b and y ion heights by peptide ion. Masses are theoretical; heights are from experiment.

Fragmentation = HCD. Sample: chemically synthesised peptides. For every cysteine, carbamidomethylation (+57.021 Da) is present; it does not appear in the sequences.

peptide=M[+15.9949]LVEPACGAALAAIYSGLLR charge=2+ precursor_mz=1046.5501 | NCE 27
1732.905   2719 (y_17)
1603.862   9999 (y_16)
1435.773   2157 (y_14)
1275.742   2156 (y_13)
1218.720   607 (y_12)
1200.575   504 (b_12)
1147.683   1603 (y_11)
1129.538   596 (b_11)
1076.646   2380 (y_10)
963.562   3188 (y_9)
945.417   906 (b_9)
892.525   2258 (y_8)
866.956   608 (y_17++)
821.488   1167 (y_7)
817.358   834 (b_7)
802.435   5239 (y_16++)
708.404   2483 (y_6)
657.328   609 (b_6)
545.341   801 (y_5)
489.238   4958 (b_4)
458.309   619 (y_4)
360.195   6830 (b_3)
261.127   5283 (b_2)
175.119   704 (y_1)

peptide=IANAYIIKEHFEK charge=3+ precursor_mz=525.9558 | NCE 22
817.420   116 (y_6)
731.888   9081 (y_12++)
715.377   113 (b_12++)
696.370   9999 (y_11++)
639.348   881 (y_10++)
603.830   698 (y_9++)
423.224   115 (y_3)
370.208   115 (b_4)
299.171   225 (b_3)
185.128   2114 (b_2)
147.113   55 (y_1)

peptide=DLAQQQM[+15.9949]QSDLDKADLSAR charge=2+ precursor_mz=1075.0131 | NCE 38
1465.695   321 (y_13)
1318.660   2414 (y_12)
1190.601   4951 (y_11)
1103.569   2502 (y_10)
988.542   5634 (y_9)
875.458   3557 (y_8)
760.431   9403 (y_7)
733.351   279 (y_13++)
684.331   953 (b_6)
632.336   4089 (y_6)
561.299   3513 (y_5)
556.273   1279 (b_5)
446.272   9999 (y_4)
428.214   2153 (b_4)
333.188   3051 (y_3)
300.155   3798 (b_3)
246.156   1570 (y_2)
229.118   6498 (b_2)
175.119   2490 (y_1)

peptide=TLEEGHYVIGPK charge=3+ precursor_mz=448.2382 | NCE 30
999.526   467 (y_9)
870.483   1237 (y_8)
813.462   460 (y_7)
676.403   2568 (y_6)
667.305   125 (b_6)
621.330   4355 (y_11++)
564.788   9999 (y_10++)
513.340   1249 (y_5)
500.267   3310 (y_9++)
435.745   3342 (y_8++)
414.271   1506 (y_4)
407.235   2192 (y_7++)
344.182   130 (b_3)
301.187   3125 (y_3)
244.166   1435 (y_2)
215.139   4030 (b_2)
147.113   985 (y_1)

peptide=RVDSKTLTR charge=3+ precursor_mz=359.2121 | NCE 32
586.331   1725 (b_5)
490.298   9960 (y_4)
458.236   2179 (b_4)
389.251   5385 (y_3)
371.204   9999 (b_3)
344.193   626 (b_6++)
276.167   3598 (y_2)
256.177   771 (b_2)
175.119   7577 (y_1)

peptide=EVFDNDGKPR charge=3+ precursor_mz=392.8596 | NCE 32
801.385   3313 (y_7)
686.358   3850 (y_6)
572.315   4123 (y_5)
474.730   2951 (y_8++)
457.288   6982 (y_4)
401.196   5878 (y_7++)
400.267   800 (y_3)
343.683   2771 (y_6++)
286.661   1265 (y_5++)
272.172   9999 (y_2)
229.148   1322 (y_4++)
229.118   304 (b_2)
175.119   1980 (y_1)

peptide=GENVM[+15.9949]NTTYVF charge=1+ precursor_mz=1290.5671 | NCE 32
762.309   2461 (b_7)
661.261   1634 (b_6)
547.218   6611 (b_5)
400.183   7377 (b_4)
301.114   9999 (b_3)
265.155   757 (y_2)
187.071   2683 (b_2)
166.086   1621 (y_1)

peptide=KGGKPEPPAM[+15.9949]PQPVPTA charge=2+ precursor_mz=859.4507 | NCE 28
1430.746   418 (b_14)
1347.661   70 (y_13)
1234.625   1104 (b_12)
1121.566   611 (y_11)
1106.566   144 (b_11)
1024.513   55 (y_10)
1009.514   1544 (b_10)
862.478   381 (b_9)
856.423   118 (y_8)
814.927   534 (b_16++)
795.403   88 (y_16++)
791.441   43 (b_8)
764.403   299 (b_15++)
715.877   8432 (b_14++)
709.388   762 (y_7)
694.388   180 (b_7)
666.342   1260 (b_13++)
617.816   3625 (b_12++)
612.335   60 (y_6)
597.336   1760 (b_6)
553.787   309 (b_11++)
505.260   619 (b_10++)
484.277   1341 (y_5)
468.293   119 (b_5)
431.743   51 (b_9++)
387.224   87 (y_4)
371.240   961 (b_4)
288.155   9999 (y_3)
243.145   98 (b_3)
191.103   517 (y_2)
186.124   90 (b_2)

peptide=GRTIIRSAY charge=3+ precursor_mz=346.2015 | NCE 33
784.479   432 (b_7)
609.336   4472 (y_5)
541.346   2021 (b_5)
496.251   4614 (y_4)
428.262   5761 (b_4)
392.743   6420 (b_7++)
349.227   9999 (b_6++)
315.178   3523 (b_3)
214.130   2697 (b_2)
182.081   5488 (y_1)
158.092   249 (b_3++)